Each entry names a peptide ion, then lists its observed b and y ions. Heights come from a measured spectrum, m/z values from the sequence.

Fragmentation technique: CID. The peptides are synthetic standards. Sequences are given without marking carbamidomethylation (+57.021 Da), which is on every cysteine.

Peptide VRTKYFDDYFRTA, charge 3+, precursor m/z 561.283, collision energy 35
  mass_to_charge = 191.103, h = 30, ann = y2
  mass_to_charge = 243.163, h = 20, ann = b4²⁺
  mass_to_charge = 247.640, h = 30, ann = y4²⁺
  mass_to_charge = 256.177, h = 70, ann = b2
  mass_to_charge = 324.695, h = 170, ann = b5²⁺
  mass_to_charge = 329.171, h = 80, ann = y5²⁺
  mass_to_charge = 347.204, h = 130, ann = y3
  mass_to_charge = 357.224, h = 30, ann = b3
  mass_to_charge = 386.685, h = 60, ann = y6²⁺
  mass_to_charge = 398.229, h = 320, ann = b6²⁺
  mass_to_charge = 444.198, h = 130, ann = y7²⁺
  mass_to_charge = 455.743, h = 600, ann = b7²⁺
  mass_to_charge = 485.319, h = 350, ann = b4
  mass_to_charge = 494.272, h = 650, ann = y4
  mass_to_charge = 513.256, h = 1000, ann = b8²⁺
  mass_to_charge = 517.733, h = 670, ann = y8²⁺
  mass_to_charge = 594.788, h = 140, ann = b9²⁺
  mass_to_charge = 599.264, h = 50, ann = y9²⁺
  mass_to_charge = 648.383, h = 210, ann = b5
  mass_to_charge = 657.336, h = 850, ann = y5
  mass_to_charge = 663.312, h = 60, ann = y10²⁺
  mass_to_charge = 668.322, h = 120, ann = b10²⁺
  mass_to_charge = 713.836, h = 150, ann = y11²⁺
  mass_to_charge = 746.373, h = 120, ann = b11²⁺
  mass_to_charge = 772.362, h = 820, ann = y6
  mass_to_charge = 791.886, h = 60, ann = y12²⁺
  mass_to_charge = 795.451, h = 100, ann = b6
  mass_to_charge = 796.896, h = 190, ann = b12²⁺
  mass_to_charge = 887.389, h = 550, ann = y7
  mass_to_charge = 910.478, h = 60, ann = b7
  mass_to_charge = 1025.505, h = 30, ann = b8
  mass_to_charge = 1034.458, h = 80, ann = y8

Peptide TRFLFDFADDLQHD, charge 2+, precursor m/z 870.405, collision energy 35
  mass_to_charge = 271.104, h = 190, ann = y2
  mass_to_charge = 399.162, h = 40, ann = y3
  mass_to_charge = 405.224, h = 20, ann = b3
  mass_to_charge = 499.758, h = 20, ann = b8²⁺
  mass_to_charge = 512.246, h = 190, ann = y4
  mass_to_charge = 518.309, h = 60, ann = b4
  mass_to_charge = 538.220, h = 10, ann = y9²⁺
  mass_to_charge = 614.785, h = 40, ann = b10²⁺
  mass_to_charge = 627.273, h = 310, ann = y5
  mass_to_charge = 665.377, h = 140, ann = b5
  mass_to_charge = 668.296, h = 30, ann = y11²⁺
  mass_to_charge = 671.327, h = 40, ann = b11²⁺
  mass_to_charge = 735.357, h = 70, ann = b12²⁺
  mass_to_charge = 741.830, h = 20, ann = y12²⁺
  mass_to_charge = 742.300, h = 140, ann = y6
  mass_to_charge = 780.404, h = 1000, ann = b6
  mass_to_charge = 803.886, h = 910, ann = b13²⁺
  mass_to_charge = 813.337, h = 450, ann = y7
  mass_to_charge = 819.881, h = 60, ann = y13²⁺
  mass_to_charge = 927.472, h = 150, ann = b7
  mass_to_charge = 960.406, h = 630, ann = y8
  mass_to_charge = 998.509, h = 160, ann = b8
  mass_to_charge = 1075.433, h = 120, ann = y9
  mass_to_charge = 1113.536, h = 570, ann = b9
  mass_to_charge = 1222.501, h = 80, ann = y10
  mass_to_charge = 1228.563, h = 610, ann = b10
  mass_to_charge = 1335.585, h = 30, ann = y11
  mass_to_charge = 1341.647, h = 290, ann = b11
  mass_to_charge = 1469.706, h = 970, ann = b12
  mass_to_charge = 1482.654, h = 50, ann = y12

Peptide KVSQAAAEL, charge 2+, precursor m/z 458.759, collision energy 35
  mass_to_charge = 132.102, h = 90, ann = y1
  mass_to_charge = 228.171, h = 40, ann = b2
  mass_to_charge = 257.653, h = 20, ann = b5²⁺
  mass_to_charge = 261.145, h = 170, ann = y2
  mass_to_charge = 293.171, h = 20, ann = b6²⁺
  mass_to_charge = 315.203, h = 60, ann = b3
  mass_to_charge = 328.690, h = 110, ann = b7²⁺
  mass_to_charge = 332.182, h = 270, ann = y3
  mass_to_charge = 393.211, h = 380, ann = b8²⁺
  mass_to_charge = 403.219, h = 130, ann = y4
  mass_to_charge = 443.261, h = 160, ann = b4
  mass_to_charge = 474.256, h = 90, ann = y5
  mass_to_charge = 514.298, h = 160, ann = b5
  mass_to_charge = 585.336, h = 470, ann = b6
  mass_to_charge = 602.314, h = 50, ann = y6
  mass_to_charge = 656.373, h = 560, ann = b7
  mass_to_charge = 689.346, h = 110, ann = y7
  mass_to_charge = 785.415, h = 1000, ann = b8
  mass_to_charge = 788.415, h = 10, ann = y8

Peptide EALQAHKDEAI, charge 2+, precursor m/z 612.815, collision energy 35
  mass_to_charge = 201.087, h = 30, ann = b2
  mass_to_charge = 314.171, h = 10, ann = b3
  mass_to_charge = 332.182, h = 50, ann = y3
  mass_to_charge = 356.685, h = 10, ann = y6²⁺
  mass_to_charge = 442.230, h = 40, ann = b4
  mass_to_charge = 447.209, h = 20, ann = y4
  mass_to_charge = 511.749, h = 130, ann = b9²⁺
  mass_to_charge = 512.775, h = 60, ann = y9²⁺
  mass_to_charge = 513.267, h = 20, ann = b5
  mass_to_charge = 547.267, h = 1000, ann = b10²⁺
  mass_to_charge = 548.293, h = 30, ann = y10²⁺
  mass_to_charge = 650.326, h = 10, ann = b6
  mass_to_charge = 712.362, h = 20, ann = y6
  mass_to_charge = 783.400, h = 30, ann = y7
  mass_to_charge = 893.448, h = 190, ann = b8
  mass_to_charge = 1093.527, h = 120, ann = b10

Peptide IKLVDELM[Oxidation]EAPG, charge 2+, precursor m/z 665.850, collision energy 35
  mass_to_charge = 242.186, h = 10, ann = b2
  mass_to_charge = 244.129, h = 10, ann = y3
  mass_to_charge = 454.339, h = 50, ann = b4
  mass_to_charge = 479.768, h = 60, ann = b8²⁺
  mass_to_charge = 520.207, h = 30, ann = y5
  mass_to_charge = 544.289, h = 40, ann = b9²⁺
  mass_to_charge = 569.366, h = 40, ann = b5
  mass_to_charge = 579.807, h = 210, ann = b10²⁺
  mass_to_charge = 609.308, h = 70, ann = y11²⁺
  mass_to_charge = 628.334, h = 240, ann = b11²⁺
  mass_to_charge = 633.291, h = 40, ann = y6
  mass_to_charge = 698.408, h = 30, ann = b6
  mass_to_charge = 762.334, h = 10, ann = y7
  mass_to_charge = 811.492, h = 50, ann = b7
  mass_to_charge = 877.361, h = 30, ann = y8
  mass_to_charge = 958.528, h = 30, ann = b8
  mass_to_charge = 976.429, h = 20, ann = y9
  mass_to_charge = 1087.570, h = 60, ann = b9
  mass_to_charge = 1089.513, h = 30, ann = y10
  mass_to_charge = 1158.608, h = 1000, ann = b10

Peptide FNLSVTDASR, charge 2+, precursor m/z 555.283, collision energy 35
  mass_to_charge = 175.119, h = 30, ann = y1
  mass_to_charge = 262.151, h = 580, ann = y2
  mass_to_charge = 333.188, h = 160, ann = y3
  mass_to_charge = 375.203, h = 250, ann = b3
  mass_to_charge = 448.215, h = 160, ann = y4
  mass_to_charge = 462.235, h = 120, ann = b4
  mass_to_charge = 481.749, h = 30, ann = y9²⁺
  mass_to_charge = 549.263, h = 490, ann = y5
  mass_to_charge = 561.303, h = 30, ann = b5
  mass_to_charge = 648.331, h = 440, ann = y6
  mass_to_charge = 662.351, h = 30, ann = b6
  mass_to_charge = 735.363, h = 1000, ann = y7
  mass_to_charge = 777.378, h = 20, ann = b7
  mass_to_charge = 848.415, h = 620, ann = b8
  mass_to_charge = 935.447, h = 20, ann = b9
  mass_to_charge = 962.490, h = 40, ann = y9

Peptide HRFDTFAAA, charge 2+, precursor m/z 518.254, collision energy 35
  mass_to_charge = 161.092, h = 10, ann = y2
  mass_to_charge = 402.693, h = 50, ann = b6²⁺
  mass_to_charge = 438.212, h = 480, ann = b7²⁺
  mass_to_charge = 473.730, h = 1000, ann = b8²⁺
  mass_to_charge = 480.245, h = 30, ann = y5
  mass_to_charge = 556.263, h = 30, ann = b4
  mass_to_charge = 657.310, h = 20, ann = b5
  mass_to_charge = 804.379, h = 40, ann = b6
  mass_to_charge = 875.416, h = 80, ann = b7

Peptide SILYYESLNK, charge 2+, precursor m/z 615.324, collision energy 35
  mass_to_charge = 201.123, h = 200, ann = b2
  mass_to_charge = 261.156, h = 50, ann = y2
  mass_to_charge = 314.207, h = 260, ann = b3
  mass_to_charge = 374.240, h = 40, ann = y3
  mass_to_charge = 377.193, h = 20, ann = y6²⁺
  mass_to_charge = 458.724, h = 20, ann = y7²⁺
  mass_to_charge = 461.272, h = 220, ann = y4
  mass_to_charge = 477.271, h = 290, ann = b4
  mass_to_charge = 515.266, h = 550, ann = y8²⁺
  mass_to_charge = 571.808, h = 50, ann = y9²⁺
  mass_to_charge = 590.314, h = 230, ann = y5
  mass_to_charge = 640.334, h = 80, ann = b5
  mass_to_charge = 753.378, h = 690, ann = y6
  mass_to_charge = 769.377, h = 180, ann = b6
  mass_to_charge = 856.409, h = 60, ann = b7
  mass_to_charge = 916.441, h = 820, ann = y7
  mass_to_charge = 969.493, h = 70, ann = b8
  mass_to_charge = 1029.525, h = 1000, ann = y8
  mass_to_charge = 1083.536, h = 60, ann = b9

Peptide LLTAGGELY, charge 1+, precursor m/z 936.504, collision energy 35
  mass_to_charge = 295.165, h = 11, ann = y2
  mass_to_charge = 328.223, h = 22, ann = b3
  mass_to_charge = 399.260, h = 22, ann = b4
  mass_to_charge = 456.282, h = 22, ann = b5
  mass_to_charge = 513.303, h = 56, ann = b6
  mass_to_charge = 538.251, h = 56, ann = y5
  mass_to_charge = 609.288, h = 156, ann = y6
  mass_to_charge = 642.346, h = 411, ann = b7
  mass_to_charge = 710.336, h = 378, ann = y7
  mass_to_charge = 755.430, h = 1000, ann = b8
  mass_to_charge = 823.420, h = 22, ann = y8

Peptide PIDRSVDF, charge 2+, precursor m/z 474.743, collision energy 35
  mass_to_charge = 166.086, h = 180, ann = y1
  mass_to_charge = 211.144, h = 90, ann = b2
  mass_to_charge = 281.113, h = 220, ann = y2
  mass_to_charge = 285.156, h = 10, ann = b5²⁺
  mass_to_charge = 326.171, h = 60, ann = b3
  mass_to_charge = 334.690, h = 60, ann = b6²⁺
  mass_to_charge = 369.674, h = 20, ann = y6²⁺
  mass_to_charge = 392.203, h = 1000, ann = b7²⁺
  mass_to_charge = 482.272, h = 20, ann = b4
  mass_to_charge = 569.304, h = 30, ann = b5
  mass_to_charge = 623.315, h = 60, ann = y5
  mass_to_charge = 668.373, h = 380, ann = b6
  mass_to_charge = 738.342, h = 550, ann = y6
  mass_to_charge = 783.400, h = 370, ann = b7
  mass_to_charge = 851.426, h = 110, ann = y7